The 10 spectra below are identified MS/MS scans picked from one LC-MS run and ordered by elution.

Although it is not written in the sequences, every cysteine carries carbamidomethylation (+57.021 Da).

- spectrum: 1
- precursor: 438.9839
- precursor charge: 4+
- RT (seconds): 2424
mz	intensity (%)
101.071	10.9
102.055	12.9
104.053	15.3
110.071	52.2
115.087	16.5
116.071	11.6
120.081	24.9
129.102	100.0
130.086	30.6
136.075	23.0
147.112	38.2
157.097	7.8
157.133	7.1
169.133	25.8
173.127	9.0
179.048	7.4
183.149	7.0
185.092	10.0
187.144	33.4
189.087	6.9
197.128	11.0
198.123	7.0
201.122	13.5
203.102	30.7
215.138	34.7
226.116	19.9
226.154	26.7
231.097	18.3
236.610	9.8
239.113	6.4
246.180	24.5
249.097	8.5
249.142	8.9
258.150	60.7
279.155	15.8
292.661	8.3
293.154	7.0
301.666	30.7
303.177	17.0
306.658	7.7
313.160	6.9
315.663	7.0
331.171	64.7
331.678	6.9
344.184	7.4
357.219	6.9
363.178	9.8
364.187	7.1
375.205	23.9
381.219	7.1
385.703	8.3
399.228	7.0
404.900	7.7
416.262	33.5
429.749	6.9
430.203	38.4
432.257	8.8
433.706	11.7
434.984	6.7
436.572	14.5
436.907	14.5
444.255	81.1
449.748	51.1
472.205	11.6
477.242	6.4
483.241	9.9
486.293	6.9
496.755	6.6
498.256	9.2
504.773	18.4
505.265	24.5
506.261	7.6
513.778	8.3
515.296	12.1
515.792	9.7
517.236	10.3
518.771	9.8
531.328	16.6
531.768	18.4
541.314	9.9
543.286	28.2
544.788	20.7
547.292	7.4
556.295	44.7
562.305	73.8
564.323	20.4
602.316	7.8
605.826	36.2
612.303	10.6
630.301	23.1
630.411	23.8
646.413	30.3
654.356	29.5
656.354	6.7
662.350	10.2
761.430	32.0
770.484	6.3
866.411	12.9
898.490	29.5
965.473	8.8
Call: GTRDLSPQHMVVREK
Probability correct: 99%
Share of listed intensity explained: 37% | Bond coverage: 9 of 14 | Observed mass: 1751.906 Da
Peak identities: {"immonium Q": 101.071, "immonium E": 102.055, "immonium M": 104.053, "immonium H": 110.071, "y1-H2O": 129.102, "y1-NH3": 130.086, "y1": 147.112, "b6-H2O++": 306.658, "b6++": 315.663, "int. PQH": 363.178, "b7++": 364.187, "y9+++": 375.205, "y6++": 381.219, "b4": 430.203, "y3": 432.257, "y7++": 449.748, "y8-H2O++": 504.773, "y8-NH3++": 505.265, "y8++": 513.778, "y4": 531.328, "b5": 543.286, "y9++": 562.305, "y10++": 605.826, "b6-H2O": 612.303, "y6": 761.430, "y7": 898.490}

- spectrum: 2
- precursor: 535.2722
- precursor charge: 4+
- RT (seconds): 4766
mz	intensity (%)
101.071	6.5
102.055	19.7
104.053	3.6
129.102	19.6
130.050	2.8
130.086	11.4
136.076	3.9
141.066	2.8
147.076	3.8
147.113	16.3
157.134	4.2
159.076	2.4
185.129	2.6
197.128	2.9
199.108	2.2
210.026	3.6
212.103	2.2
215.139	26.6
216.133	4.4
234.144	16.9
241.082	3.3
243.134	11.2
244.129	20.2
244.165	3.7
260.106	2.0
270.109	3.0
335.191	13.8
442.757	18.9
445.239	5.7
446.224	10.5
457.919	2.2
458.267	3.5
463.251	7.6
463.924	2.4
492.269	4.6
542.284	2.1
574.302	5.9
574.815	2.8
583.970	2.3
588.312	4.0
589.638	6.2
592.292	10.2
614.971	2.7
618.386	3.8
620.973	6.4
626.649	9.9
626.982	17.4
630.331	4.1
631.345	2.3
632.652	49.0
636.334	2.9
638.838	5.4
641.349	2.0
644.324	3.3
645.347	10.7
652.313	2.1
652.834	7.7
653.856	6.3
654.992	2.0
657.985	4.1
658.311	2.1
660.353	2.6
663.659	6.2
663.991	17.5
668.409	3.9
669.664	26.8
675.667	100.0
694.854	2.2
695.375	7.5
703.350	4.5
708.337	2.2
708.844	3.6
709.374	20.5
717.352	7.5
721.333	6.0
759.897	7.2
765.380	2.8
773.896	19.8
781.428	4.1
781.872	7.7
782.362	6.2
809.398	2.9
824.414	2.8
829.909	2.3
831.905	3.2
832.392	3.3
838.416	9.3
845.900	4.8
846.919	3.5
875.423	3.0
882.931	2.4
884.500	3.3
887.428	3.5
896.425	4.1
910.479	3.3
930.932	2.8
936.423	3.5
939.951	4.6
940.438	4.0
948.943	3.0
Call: LEEYERRLLSQEEQTSK
Probability correct: 99%
Share of listed intensity explained: 54% | Bond coverage: 12 of 16 | Observed mass: 2137.060 Da
Peak identities: {"immonium Q": 101.071, "immonium E": 102.055, "y1-H2O": 129.102, "y1-NH3": 130.086, "immonium Y": 136.076, "y1": 147.113, "a2": 215.139, "y2-H2O": 216.133, "y2": 234.144, "b2": 243.134, "y3": 335.191, "y4-H2O": 445.239, "y4-NH3": 446.224, "y4": 463.251, "y12+++": 492.269, "y14+++": 589.638, "y5": 592.292, "y15+++": 632.652, "b10-H2O++": 636.334, "b10++": 645.347, "y16+++": 675.667, "b11++": 709.374, "y6": 721.333, "b12-NH3++": 765.380, "b12++": 773.896, "b13-NH3++": 829.909, "b13++": 838.416, "y8": 936.423}

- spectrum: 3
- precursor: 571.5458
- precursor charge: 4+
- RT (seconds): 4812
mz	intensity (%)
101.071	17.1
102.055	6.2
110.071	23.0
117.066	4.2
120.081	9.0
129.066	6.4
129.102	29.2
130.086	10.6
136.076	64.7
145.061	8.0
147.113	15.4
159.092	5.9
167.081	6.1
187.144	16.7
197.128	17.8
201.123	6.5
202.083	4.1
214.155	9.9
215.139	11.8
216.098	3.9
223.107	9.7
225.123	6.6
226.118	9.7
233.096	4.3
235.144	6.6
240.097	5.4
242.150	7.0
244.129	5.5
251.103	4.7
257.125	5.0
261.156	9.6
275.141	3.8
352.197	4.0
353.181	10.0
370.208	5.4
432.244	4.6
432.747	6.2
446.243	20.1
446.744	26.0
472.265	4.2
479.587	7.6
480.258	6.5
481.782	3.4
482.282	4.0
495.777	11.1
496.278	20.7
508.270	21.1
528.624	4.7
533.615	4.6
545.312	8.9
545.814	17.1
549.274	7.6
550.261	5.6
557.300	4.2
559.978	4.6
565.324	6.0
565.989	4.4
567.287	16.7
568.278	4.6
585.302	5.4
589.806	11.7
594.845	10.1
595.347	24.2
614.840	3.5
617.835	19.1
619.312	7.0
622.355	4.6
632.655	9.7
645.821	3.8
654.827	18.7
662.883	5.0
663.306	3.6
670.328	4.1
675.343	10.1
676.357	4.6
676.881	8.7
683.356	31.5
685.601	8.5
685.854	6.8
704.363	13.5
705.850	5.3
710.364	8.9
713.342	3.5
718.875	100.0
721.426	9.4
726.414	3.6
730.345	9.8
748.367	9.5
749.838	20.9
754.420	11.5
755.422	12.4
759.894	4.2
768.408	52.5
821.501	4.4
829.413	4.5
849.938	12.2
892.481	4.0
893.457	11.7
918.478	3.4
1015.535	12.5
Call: QLQQSYVAMYQRNQRLEK
Probability correct: 99%
Share of listed intensity explained: 46% | Bond coverage: 9 of 17 | Observed mass: 2282.154 Da
Peak identities: {"a1": 101.071, "immonium E": 102.055, "y1-H2O": 129.102, "y1-NH3": 130.086, "immonium Y": 136.076, "y1": 147.113, "a2": 214.155, "int. QS": 216.098, "int. SY-CO": 223.107, "b2-NH3": 225.123, "b2": 242.150, "int. SY": 251.103, "int. QQ": 257.125, "b3-H2O": 352.197, "b3-NH3": 353.181, "b3": 370.208, "y11+++": 479.587, "b4-H2O": 480.258, "a5": 557.300, "parent-NH3++++": 567.287, "b5": 585.302, "y9++": 617.835, "y10++": 683.356, "y11-NH3++": 710.364, "y11++": 718.875, "b6-H2O": 730.345, "b6": 748.367, "y12-NH3++": 759.894, "y12++": 768.408, "b7-H2O": 829.413, "y13++": 849.938, "y14++": 893.457}

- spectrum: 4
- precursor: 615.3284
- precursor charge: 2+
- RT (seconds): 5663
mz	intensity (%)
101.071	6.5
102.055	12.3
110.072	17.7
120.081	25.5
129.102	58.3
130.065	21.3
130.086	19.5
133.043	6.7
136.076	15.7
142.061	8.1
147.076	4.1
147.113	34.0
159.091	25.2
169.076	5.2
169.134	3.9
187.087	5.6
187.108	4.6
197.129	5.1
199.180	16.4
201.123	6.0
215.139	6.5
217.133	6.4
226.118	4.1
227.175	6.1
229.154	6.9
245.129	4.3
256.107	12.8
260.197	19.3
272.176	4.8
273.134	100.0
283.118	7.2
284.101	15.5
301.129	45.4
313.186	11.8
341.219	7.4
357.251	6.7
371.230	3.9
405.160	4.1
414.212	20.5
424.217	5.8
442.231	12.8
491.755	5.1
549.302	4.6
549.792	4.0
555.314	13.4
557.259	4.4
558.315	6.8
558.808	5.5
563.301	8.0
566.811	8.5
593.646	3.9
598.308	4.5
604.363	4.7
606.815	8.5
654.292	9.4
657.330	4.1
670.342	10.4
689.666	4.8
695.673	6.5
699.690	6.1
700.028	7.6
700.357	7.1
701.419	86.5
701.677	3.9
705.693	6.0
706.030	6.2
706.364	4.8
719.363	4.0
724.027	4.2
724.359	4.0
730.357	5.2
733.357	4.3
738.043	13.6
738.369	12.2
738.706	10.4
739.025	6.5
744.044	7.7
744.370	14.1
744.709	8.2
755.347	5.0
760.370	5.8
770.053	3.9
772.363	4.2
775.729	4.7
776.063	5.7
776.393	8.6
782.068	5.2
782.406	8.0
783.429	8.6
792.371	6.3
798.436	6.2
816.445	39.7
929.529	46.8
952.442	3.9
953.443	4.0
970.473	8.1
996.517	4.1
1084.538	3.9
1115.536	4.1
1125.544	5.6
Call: NWLDPSKEIK
Probability correct: 99%
Share of listed intensity explained: 53% | Bond coverage: 6 of 9 | Observed mass: 1228.642 Da
Peak identities: {"immonium E": 102.055, "y1-H2O": 129.102, "y1-NH3": 130.086, "y1": 147.113, "immonium W": 159.091, "y2": 260.197, "a2": 273.134, "b2-H2O": 283.118, "b2-NH3": 284.101, "b2": 301.129, "int. PSK": 313.186, "y3-H2O": 371.230, "b3": 414.212, "int. PSKE": 442.231, "y9-H2O++": 549.302, "y9-NH3++": 549.792, "int. PSKEI": 555.314, "y5": 604.363, "parent-NH3++": 606.815, "y6": 701.419, "y7-H2O": 798.436, "y7": 816.445, "y8": 929.529, "b8-NH3": 953.443}

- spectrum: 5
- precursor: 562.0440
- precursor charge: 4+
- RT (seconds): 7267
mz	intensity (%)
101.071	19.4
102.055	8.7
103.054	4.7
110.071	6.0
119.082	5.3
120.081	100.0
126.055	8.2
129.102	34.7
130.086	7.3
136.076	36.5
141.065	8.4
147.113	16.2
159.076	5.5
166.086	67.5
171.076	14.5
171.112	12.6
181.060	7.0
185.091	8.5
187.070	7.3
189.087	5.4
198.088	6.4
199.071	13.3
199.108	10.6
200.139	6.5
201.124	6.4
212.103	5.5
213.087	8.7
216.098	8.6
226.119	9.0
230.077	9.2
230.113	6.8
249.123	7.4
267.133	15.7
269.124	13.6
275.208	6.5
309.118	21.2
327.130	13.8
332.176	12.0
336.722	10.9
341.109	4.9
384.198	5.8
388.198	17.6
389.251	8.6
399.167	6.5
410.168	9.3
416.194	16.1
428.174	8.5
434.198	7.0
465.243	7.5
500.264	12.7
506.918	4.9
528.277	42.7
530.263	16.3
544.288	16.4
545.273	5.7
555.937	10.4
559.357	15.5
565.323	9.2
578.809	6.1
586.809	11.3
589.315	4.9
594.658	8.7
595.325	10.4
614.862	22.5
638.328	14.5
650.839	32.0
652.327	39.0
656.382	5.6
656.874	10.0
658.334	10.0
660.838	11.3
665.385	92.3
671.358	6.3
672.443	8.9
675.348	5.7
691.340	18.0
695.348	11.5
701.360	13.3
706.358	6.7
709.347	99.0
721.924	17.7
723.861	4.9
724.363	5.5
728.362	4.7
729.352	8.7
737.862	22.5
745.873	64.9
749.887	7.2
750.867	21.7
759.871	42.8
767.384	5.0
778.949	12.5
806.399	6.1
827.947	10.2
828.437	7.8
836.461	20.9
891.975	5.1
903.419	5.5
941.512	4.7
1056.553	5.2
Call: ESQTQDNITVRWDLGLNKK
Probability correct: 99%
Share of listed intensity explained: 25% | Bond coverage: 11 of 18 | Observed mass: 2244.147 Da
Peak identities: {"immonium Q": 101.071, "a1": 102.055, "y1-H2O": 129.102, "y1-NH3": 130.086, "y1": 147.113, "a2": 189.087, "b2-H2O": 199.071, "y2": 275.208, "b3-H2O": 327.130, "y6++": 336.722, "y3": 389.251, "b4-H2O": 428.174, "y5": 559.357, "y9++": 565.323, "y10++": 614.862, "y11-H2O++": 656.382, "y11-NH3++": 656.874, "y11++": 665.385, "y6": 672.443, "y12++": 721.924, "y13++": 778.949, "y14-NH3++": 827.947, "y14++": 836.461, "y15-NH3++": 891.975}

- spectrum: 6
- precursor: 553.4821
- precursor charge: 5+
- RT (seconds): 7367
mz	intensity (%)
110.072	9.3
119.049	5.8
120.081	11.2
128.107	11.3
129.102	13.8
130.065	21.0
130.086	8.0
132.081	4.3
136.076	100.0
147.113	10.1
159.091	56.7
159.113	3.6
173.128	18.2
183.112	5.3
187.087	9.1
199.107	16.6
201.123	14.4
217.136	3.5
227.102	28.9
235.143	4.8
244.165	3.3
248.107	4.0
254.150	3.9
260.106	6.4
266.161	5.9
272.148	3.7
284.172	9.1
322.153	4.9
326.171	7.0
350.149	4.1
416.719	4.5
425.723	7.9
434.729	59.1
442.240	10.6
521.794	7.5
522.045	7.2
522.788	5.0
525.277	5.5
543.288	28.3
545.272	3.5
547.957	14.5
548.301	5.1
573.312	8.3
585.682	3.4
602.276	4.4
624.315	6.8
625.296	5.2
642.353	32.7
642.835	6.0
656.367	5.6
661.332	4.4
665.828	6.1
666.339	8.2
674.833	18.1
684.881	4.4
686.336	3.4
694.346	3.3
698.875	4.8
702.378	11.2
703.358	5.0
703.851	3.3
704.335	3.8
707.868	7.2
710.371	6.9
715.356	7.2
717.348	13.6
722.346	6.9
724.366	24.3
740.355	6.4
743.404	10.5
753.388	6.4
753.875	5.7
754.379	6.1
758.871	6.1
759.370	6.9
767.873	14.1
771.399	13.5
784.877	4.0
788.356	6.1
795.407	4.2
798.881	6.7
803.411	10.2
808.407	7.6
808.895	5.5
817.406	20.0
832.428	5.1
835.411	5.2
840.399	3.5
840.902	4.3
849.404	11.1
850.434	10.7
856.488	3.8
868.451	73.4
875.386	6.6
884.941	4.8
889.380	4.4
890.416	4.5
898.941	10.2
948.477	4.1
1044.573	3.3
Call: VTANNDKNRTFSVWYVPEVTGTHK
Probability correct: 99%
Share of listed intensity explained: 65% | Bond coverage: 12 of 23 | Observed mass: 2762.374 Da
Peak identities: {"immonium H": 110.072, "immonium F": 120.081, "y1-H2O": 129.102, "y1-NH3": 130.086, "immonium Y": 136.076, "y1": 147.113, "immonium W": 159.091, "a2": 173.128, "b2-H2O": 183.112, "int. PE-CO": 199.107, "b2": 201.123, "int. PE": 227.102, "a3": 244.165, "b3-H2O": 254.150, "y2-H2O": 266.161, "y5++": 272.148, "y2": 284.172, "int. WY-CO": 322.153, "int. VPE": 326.171, "int. WY": 350.149, "y8-H2O++": 425.723, "y8++": 434.729, "y4": 442.240, "y5-H2O": 525.277, "y5": 543.288, "b14+++": 545.272, "y6": 642.353, "b12-H2O++": 665.828, "b12++": 674.833, "b13-H2O++": 715.356, "b13++": 724.366, "y7-H2O": 753.388, "y7-NH3": 754.379, "y7": 771.399, "b14-H2O++": 808.407, "b14-NH3++": 808.895, "b14++": 817.406, "y8-H2O": 850.434, "y8": 868.451, "b15++": 898.941, "b16++": 948.477}

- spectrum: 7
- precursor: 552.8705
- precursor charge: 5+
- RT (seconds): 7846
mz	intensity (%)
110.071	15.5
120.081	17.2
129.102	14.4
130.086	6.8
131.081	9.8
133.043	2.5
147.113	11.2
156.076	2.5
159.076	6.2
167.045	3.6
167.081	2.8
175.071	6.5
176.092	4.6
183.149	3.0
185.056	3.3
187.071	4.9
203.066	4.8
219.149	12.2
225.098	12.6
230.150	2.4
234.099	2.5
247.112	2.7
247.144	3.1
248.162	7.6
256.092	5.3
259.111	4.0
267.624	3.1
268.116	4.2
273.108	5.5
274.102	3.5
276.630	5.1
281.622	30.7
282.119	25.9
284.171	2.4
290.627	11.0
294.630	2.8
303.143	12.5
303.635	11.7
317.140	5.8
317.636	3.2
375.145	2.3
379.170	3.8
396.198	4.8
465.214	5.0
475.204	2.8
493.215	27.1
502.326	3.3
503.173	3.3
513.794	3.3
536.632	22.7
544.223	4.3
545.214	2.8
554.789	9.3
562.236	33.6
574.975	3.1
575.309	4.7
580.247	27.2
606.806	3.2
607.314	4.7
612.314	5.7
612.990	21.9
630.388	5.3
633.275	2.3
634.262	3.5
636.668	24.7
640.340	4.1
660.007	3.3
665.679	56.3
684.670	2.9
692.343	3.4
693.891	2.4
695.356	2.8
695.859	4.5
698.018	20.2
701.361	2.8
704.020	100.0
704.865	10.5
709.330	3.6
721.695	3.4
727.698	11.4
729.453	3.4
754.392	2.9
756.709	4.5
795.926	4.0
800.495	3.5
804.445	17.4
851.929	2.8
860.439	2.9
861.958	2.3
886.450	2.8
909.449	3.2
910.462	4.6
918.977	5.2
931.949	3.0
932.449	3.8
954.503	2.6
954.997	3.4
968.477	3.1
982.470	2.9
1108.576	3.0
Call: HSGPNSADSANDGFVRLRGLPFGCTK
Probability correct: 99%
Share of listed intensity explained: 75% | Bond coverage: 15 of 25 | Observed mass: 2759.316 Da
Peak identities: {"immonium H": 110.071, "immonium F": 120.081, "y1-H2O": 129.102, "y1-NH3": 130.086, "int. SA-CO": 131.081, "immonium C(cam)": 133.043, "y1": 147.113, "int. SA": 159.076, "int. DS-CO": 175.071, "int. DS-H2O": 185.056, "int. AD": 187.071, "int. DS": 203.066, "int. FV-CO": 219.149, "b2": 225.098, "y2-H2O": 230.150, "b5++": 247.112, "int. FV": 247.144, "y2": 248.162, "int. SAD-H2O": 256.092, "int. SAD": 274.102, "b6-H2O++": 281.622, "b3": 282.119, "b6++": 290.627, "b7-H2O++": 317.140, "b7-NH3++": 317.636, "b8-NH3++": 375.145, "b4": 379.170, "y4": 465.214, "b5-H2O": 475.204, "b5": 493.215, "y14+++": 536.632, "b6-H2O": 562.236, "y15+++": 574.975, "y15+++ isotope": 575.309, "b6": 580.247, "y16+++": 612.990, "b7-H2O": 633.275, "b7-NH3": 634.262, "y17+++": 636.668, "y18+++": 665.679, "b20+++": 684.670, "y12-NH3++": 693.891, "y19+++": 704.020, "y6": 709.330, "y20+++": 727.698, "y21+++": 756.709, "y14-NH3++": 795.926, "y14++": 804.445, "y15++": 861.958, "y16-NH3++": 910.462, "y16++": 918.977, "b18-H2O++": 932.449, "y17++": 954.503, "y17++ isotope": 954.997}

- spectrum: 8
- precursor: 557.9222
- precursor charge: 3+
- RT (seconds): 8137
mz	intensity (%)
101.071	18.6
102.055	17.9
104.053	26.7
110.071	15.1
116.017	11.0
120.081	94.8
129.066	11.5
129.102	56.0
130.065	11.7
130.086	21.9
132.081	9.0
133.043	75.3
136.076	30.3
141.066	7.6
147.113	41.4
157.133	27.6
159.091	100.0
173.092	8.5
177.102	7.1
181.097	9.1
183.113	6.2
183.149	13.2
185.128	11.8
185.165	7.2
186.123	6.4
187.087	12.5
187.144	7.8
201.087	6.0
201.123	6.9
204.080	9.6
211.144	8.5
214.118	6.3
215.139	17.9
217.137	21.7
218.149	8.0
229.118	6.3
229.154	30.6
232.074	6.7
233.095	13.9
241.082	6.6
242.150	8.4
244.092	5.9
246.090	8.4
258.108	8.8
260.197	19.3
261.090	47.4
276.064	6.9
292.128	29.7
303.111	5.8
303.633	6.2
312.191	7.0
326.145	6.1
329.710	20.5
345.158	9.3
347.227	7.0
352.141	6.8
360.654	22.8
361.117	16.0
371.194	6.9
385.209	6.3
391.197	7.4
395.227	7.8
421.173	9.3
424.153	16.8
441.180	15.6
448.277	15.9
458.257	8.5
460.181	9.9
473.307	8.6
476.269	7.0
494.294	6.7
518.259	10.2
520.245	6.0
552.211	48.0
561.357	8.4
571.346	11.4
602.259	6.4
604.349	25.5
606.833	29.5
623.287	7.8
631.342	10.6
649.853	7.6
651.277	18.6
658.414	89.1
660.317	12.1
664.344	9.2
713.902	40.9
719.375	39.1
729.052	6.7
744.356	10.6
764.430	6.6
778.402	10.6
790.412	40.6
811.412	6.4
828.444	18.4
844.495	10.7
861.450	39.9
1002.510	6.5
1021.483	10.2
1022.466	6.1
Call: MEYQVCAADMNVLK
Probability correct: 99%
Share of listed intensity explained: 39% | Bond coverage: 11 of 13 | Observed mass: 1670.745 Da
Peak identities: {"immonium Q": 101.071, "immonium E": 102.055, "immonium M": 104.053, "y1-H2O": 129.102, "y1-NH3": 130.086, "immonium C(cam)": 133.043, "immonium Y": 136.076, "y1": 147.113, "a2": 233.095, "int. AAD": 258.108, "y2": 260.197, "b2": 261.090, "int. CAA": 303.111, "int. MNV": 345.158, "int. DMN": 361.117, "int. YQV": 391.197, "int. EYQ": 421.173, "b3": 424.153, "y4": 473.307, "b4": 552.211, "y5": 604.349, "a5": 623.287, "b5": 651.277, "y6": 719.375, "y7": 790.412, "y8": 861.450, "y9": 1021.483}
Probable second peptide in the scan: TKEVLQEWPLTTVK, charge 3, m/z 557.98; its peaks: y3 347.227, y4 448.277, b4 458.257, y5 561.357, b5 571.346, y6 658.414, b7 828.444, y7 844.495

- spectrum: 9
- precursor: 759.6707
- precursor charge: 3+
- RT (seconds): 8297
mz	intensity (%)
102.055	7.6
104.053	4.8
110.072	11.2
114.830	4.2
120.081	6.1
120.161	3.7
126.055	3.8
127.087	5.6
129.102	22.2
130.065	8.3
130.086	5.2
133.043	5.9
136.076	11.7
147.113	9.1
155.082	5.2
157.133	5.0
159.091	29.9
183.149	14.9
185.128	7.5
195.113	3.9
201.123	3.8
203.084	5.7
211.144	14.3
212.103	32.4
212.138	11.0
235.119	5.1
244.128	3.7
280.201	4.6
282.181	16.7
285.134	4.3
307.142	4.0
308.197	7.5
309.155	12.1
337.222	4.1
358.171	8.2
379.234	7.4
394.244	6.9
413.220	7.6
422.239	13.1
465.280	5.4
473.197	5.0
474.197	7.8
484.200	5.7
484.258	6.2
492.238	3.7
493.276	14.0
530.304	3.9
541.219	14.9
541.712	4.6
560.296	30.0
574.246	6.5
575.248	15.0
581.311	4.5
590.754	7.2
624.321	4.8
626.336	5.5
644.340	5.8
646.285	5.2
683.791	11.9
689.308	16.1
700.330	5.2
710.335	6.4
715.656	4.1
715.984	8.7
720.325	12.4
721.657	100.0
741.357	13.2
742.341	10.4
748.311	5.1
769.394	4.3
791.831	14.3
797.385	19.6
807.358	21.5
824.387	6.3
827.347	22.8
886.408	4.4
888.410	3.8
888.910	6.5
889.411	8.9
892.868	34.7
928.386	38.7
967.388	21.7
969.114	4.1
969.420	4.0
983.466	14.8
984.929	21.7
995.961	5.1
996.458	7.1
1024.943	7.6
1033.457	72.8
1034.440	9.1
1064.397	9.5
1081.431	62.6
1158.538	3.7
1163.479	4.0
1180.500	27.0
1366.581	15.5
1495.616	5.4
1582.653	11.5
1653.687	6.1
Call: GGPPLAMASEWVNCSCPRCK
Probability correct: 99%
Share of listed intensity explained: 75% | Bond coverage: 17 of 19 | Observed mass: 2275.990 Da
Peak identities: {"immonium E": 102.055, "immonium M": 104.053, "int. GP-CO": 127.087, "y1-H2O": 129.102, "y1-NH3": 130.086, "immonium C(cam)": 133.043, "y1": 147.113, "int. GP": 155.082, "int. LA-CO": 157.133, "immonium W": 159.091, "int. PL-CO": 183.149, "int. LA": 185.128, "int. PP": 195.113, "int. AM": 203.084, "int. PL": 211.144, "b3": 212.103, "int. PLA": 282.181, "y2": 307.142, "int. PPL": 308.197, "b4": 309.155, "int. PPLA": 379.234, "a5": 394.244, "int. PLAM": 413.220, "b5": 422.239, "a6": 465.280, "int. ASEW": 474.197, "y7++": 484.200, "int. PLAMA": 484.258, "b6": 493.276, "y8++": 541.219, "y4": 560.296, "int. PPLAMA": 581.311, "y9++": 590.754, "b7": 624.321, "y10++": 683.791, "y17+++": 689.308, "y5": 720.325, "y18+++": 721.657, "y11++": 748.311, "y12++": 791.831, "y6": 807.358, "y13++": 827.347, "y14++": 892.868, "y15++": 928.386, "y7": 967.388, "y16++": 984.929, "y17-NH3++": 1024.943, "y17++": 1033.457, "y8-NH3": 1064.397, "y8": 1081.431, "y9-NH3": 1163.479, "y9": 1180.500, "y10": 1366.581, "y11": 1495.616, "y12": 1582.653, "y13": 1653.687}

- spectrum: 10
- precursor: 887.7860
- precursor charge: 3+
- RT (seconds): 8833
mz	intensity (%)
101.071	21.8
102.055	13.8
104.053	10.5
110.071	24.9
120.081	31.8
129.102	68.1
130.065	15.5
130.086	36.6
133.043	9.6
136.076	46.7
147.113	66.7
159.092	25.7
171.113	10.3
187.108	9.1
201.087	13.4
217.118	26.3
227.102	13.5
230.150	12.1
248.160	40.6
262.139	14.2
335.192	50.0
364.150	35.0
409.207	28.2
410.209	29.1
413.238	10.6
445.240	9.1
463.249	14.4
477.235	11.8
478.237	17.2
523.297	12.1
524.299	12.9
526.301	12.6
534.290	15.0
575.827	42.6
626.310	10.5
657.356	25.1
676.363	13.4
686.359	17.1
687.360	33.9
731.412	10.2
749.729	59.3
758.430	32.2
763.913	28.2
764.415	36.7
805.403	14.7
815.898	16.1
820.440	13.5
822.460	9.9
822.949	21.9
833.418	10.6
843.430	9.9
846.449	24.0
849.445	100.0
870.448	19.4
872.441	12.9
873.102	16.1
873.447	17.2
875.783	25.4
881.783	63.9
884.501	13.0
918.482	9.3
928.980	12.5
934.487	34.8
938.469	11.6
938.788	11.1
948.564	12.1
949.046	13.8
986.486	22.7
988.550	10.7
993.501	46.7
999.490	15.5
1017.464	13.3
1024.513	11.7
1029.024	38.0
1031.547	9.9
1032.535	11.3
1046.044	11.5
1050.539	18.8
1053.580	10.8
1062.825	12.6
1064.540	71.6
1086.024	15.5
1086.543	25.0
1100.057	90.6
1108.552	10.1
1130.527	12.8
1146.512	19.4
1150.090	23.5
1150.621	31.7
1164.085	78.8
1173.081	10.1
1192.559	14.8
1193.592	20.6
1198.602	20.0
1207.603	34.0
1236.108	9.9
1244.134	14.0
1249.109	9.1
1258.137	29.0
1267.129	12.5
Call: DALDRSMVEEGTGLRLLEAAAQSTK
Probability correct: 99%
Share of listed intensity explained: 50% | Bond coverage: 14 of 24 | Observed mass: 2660.336 Da
Peak identities: {"immonium Q": 101.071, "immonium E": 102.055, "immonium M": 104.053, "y1-H2O": 129.102, "y1-NH3": 130.086, "y1": 147.113, "y3-H2O++": 159.092, "int. GL": 171.113, "int. EA": 201.087, "y2-H2O": 230.150, "y2": 248.160, "y3": 335.192, "y4-H2O": 445.240, "y4": 463.249, "y5": 534.290, "y7": 676.363, "y15++": 758.430, "y8": 805.403, "b15++": 815.898, "y16++": 822.949, "y24+++": 849.445, "b16++": 872.441, "parent-H2O+++": 881.783, "y9": 918.482, "b17++": 928.980, "b18++": 993.501, "b9": 1017.464, "b19++": 1029.024, "y20++": 1046.044, "b20++": 1064.540, "b21++": 1100.057, "b10": 1146.512, "b22++": 1164.085, "y22-NH3++": 1173.081, "b23-H2O++": 1198.602, "b23++": 1207.603, "b24-H2O++": 1249.109, "b24++": 1258.137}

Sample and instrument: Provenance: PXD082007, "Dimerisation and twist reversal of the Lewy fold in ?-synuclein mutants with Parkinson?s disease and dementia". organism=Homo sapiens. Experimental condition: material: brain; extract: sarkosyl-insoluble fraction; method: label-free LC-MS/MS, Q Exactive Plus. The digestion used trypsin. The data were collected using HCD fragmentation.